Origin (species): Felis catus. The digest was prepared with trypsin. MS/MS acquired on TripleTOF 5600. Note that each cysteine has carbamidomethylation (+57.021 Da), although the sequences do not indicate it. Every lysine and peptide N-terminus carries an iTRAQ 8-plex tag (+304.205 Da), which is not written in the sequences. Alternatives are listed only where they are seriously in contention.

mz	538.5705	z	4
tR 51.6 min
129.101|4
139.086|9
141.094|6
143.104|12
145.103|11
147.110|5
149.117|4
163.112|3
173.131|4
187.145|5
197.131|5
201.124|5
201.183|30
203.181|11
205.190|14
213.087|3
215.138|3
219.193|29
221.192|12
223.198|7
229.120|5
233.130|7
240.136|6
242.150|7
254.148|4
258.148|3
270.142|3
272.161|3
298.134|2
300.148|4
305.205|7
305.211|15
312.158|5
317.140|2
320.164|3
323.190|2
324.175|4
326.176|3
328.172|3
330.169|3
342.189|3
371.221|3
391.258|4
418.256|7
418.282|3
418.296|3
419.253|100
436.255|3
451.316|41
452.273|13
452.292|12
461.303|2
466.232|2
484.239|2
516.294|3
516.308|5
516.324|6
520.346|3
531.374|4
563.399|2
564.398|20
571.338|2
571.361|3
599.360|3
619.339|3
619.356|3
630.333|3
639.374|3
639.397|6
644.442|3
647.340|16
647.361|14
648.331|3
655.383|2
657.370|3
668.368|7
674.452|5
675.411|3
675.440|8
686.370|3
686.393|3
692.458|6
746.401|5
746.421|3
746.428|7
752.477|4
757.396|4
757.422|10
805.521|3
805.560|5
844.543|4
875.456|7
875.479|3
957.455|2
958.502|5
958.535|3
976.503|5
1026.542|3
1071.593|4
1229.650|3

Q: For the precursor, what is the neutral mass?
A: 2150.253 Da, which is the difference m/z − 1.00728 multiplied by 4.

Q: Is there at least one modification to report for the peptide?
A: Nope.

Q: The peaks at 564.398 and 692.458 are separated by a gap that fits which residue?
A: The residue mass of glutamine (Q) is 128.059, which matches the gap of 128.060.

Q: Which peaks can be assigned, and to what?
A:
* 254.15 = internal TLG-H2O
* 272.16 = internal TLG
* 305.21 = cleaved tag
* 391.26 = a1
* 419.25 = b1
* 451.32 = y1
* 516.31 = b2
* 564.40 = y2
* 619.36 = a3
* 647.34 = b3
* 674.45 = y3-H2O
* 675.44 = y3-NH3
* 692.46 = y3
* 746.42 = b4
* 875.46 = b5
* 958.50 = b6-H2O
* 976.50 = b6
* 1229.65 = b9-H2O

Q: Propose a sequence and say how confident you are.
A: NPMVETLGTVLQLK [firm, 99%]

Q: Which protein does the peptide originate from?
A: Tyrosine-protein phosphatase non-receptor type (PTPN11, A0ABI7YC72), residues 200 to 213.